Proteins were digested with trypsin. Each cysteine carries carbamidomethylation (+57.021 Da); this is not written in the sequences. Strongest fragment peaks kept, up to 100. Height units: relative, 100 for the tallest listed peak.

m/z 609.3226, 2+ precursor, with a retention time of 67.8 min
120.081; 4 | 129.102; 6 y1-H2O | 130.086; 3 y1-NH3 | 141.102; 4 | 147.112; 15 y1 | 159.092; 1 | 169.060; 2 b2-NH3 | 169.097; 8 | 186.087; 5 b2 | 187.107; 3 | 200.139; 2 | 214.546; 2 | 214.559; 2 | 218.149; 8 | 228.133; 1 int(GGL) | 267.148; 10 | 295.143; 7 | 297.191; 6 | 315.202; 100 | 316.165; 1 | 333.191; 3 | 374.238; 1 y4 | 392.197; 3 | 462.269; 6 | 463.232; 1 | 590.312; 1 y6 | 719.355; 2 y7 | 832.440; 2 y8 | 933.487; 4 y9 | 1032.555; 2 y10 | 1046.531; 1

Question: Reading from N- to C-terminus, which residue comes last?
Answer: Lysine, i.e. K.

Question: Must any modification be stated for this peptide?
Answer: No modifications to list.

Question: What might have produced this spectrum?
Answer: GQVTLETDGGLK
Assignment confidence: 99%

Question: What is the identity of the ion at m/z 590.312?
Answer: m/z 590.312 is labelled y6, which refers to the last 6 residues (TDGGLK), charge 1+.

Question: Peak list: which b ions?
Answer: b2.